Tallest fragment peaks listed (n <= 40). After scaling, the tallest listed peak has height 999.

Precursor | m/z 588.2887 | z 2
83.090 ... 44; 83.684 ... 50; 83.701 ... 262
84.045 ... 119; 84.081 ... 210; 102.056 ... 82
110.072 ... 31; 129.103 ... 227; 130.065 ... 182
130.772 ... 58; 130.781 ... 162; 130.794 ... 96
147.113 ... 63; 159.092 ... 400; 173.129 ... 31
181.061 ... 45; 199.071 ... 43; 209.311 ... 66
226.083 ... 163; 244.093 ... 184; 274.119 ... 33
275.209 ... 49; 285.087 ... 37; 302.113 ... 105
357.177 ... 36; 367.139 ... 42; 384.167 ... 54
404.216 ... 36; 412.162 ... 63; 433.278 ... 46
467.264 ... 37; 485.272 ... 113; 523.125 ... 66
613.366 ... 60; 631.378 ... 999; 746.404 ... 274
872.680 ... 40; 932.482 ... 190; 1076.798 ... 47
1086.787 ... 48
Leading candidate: ENWDPTGTKK
Est. probability: 99%
Modifications: none | Elemental formula: C51H78N14O18 | Precursor mass error: +0.8 ppm | Matched intensity: 70% | Bond coverage: 6 of 9 | Neutral mass: 1174.563 Da | Residues whose order the peaks leave open: E1-N2, P5-T6, G7-T8
Peak annotations: 84.045 (E-H2O immonium), 84.081 (K-NH3 immonium), 102.056 (a1), 129.103 (y1-H2O), 147.113 (y1), 159.092 (W immonium), 226.083 (b2-H2O), 244.093 (b2), 274.119 (WD-CO internal), 275.209 (y2), 302.113 (WD internal), 357.177 (PTGT internal), 412.162 (b3-H2O), 433.278 (y4), 485.272 (PTGTK internal), 613.366 (y6-H2O), 631.378 (y6), 746.404 (y7), 932.482 (y8)

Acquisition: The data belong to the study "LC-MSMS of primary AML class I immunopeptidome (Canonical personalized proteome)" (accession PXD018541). Organism(s): Homo sapiens. The peptides were measured without protease digestion. Measurements were performed with Q Exactive HF as the instrument.